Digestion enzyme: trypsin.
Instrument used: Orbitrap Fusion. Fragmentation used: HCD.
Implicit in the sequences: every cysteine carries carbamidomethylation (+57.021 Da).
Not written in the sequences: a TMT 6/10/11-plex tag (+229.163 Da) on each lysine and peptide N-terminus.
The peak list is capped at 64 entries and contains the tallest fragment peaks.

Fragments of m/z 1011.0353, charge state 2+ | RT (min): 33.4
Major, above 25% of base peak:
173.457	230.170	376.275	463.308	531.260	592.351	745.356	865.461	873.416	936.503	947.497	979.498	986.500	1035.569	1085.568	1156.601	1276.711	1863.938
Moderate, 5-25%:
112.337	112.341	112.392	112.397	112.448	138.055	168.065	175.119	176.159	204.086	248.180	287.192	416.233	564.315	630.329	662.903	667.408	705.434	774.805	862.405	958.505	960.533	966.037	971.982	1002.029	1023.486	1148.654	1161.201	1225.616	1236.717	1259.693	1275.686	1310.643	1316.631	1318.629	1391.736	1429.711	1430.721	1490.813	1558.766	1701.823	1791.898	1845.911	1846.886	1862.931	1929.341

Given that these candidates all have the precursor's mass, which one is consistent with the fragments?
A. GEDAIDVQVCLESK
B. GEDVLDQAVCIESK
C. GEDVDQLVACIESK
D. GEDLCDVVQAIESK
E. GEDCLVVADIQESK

Candidate C.

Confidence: 99%
Matched peaks: 376.275 y1; 463.308 y2; 592.351 y3; 705.434 y4; 865.461 y5; 936.503 y6; 1035.569 y7; 1148.654 y8; 1276.711 y9; 1391.736 y10; 1490.813 y11; 287.192 b1; 416.233 b2; 531.260 b3; 630.329 b4; 745.356 b5; 873.416 b6; 986.500 b7; 1085.568 b8; 1156.601 b9; 1316.631 b10; 1429.711 b11; 1558.766 b12; 1259.693 y9-17; 958.505 a7; 1002.029 prec-18^2; 230.170 intact tag; 1430.721 b11 isotope